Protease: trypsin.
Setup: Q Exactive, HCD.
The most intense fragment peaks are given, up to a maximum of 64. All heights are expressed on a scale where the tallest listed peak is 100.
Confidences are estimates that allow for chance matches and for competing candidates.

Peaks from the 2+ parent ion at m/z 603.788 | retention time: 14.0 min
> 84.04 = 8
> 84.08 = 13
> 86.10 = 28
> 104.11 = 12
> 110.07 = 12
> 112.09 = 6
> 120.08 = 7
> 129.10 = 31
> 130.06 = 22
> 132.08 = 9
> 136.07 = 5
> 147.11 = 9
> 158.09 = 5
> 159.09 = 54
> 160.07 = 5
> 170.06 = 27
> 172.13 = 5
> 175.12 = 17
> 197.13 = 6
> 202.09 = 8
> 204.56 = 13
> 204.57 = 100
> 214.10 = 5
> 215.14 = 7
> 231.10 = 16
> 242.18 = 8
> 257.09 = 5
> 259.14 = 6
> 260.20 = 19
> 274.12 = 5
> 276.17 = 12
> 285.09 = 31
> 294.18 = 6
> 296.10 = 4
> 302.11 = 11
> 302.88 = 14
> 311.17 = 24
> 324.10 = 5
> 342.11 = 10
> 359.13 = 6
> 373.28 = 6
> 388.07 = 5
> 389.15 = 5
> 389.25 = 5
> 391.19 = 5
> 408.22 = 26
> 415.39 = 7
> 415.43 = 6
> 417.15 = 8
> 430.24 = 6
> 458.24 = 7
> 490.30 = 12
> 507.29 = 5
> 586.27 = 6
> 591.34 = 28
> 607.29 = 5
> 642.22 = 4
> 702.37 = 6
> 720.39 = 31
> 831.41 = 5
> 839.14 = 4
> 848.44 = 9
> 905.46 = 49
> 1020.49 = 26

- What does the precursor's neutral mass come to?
  Neutral mass = 2 × (m/z − 1.00728) = 1205.561 Da.

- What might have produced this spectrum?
  WN[Deamidated]GQETTLTR 99%

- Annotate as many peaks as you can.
  84.04 (imm E-H2O); 86.10 (imm L/I); 112.09 (imm R-NH3); 158.09 (y1-NH3); 159.09 (imm W); 175.12 (y1); 197.13 (int TL-H2O); 215.14 (int TL); 231.10 (int ET); 259.14 (y2-NH3); 274.12 (a2); 276.17 (y2); 285.09 (b2-NH3); 302.11 (b2); 342.11 (b3-NH3); 359.13 (b3); 389.25 (y3); 490.30 (y4); 591.34 (y5); 702.37 (y6-H2O); 720.39 (y6); 831.41 (y7-NH3); 848.44 (y7); 905.46 (y8); 1020.49 (y9)

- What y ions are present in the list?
  y1, y2, y3, y4, y5, y6, y7, y8 and y9.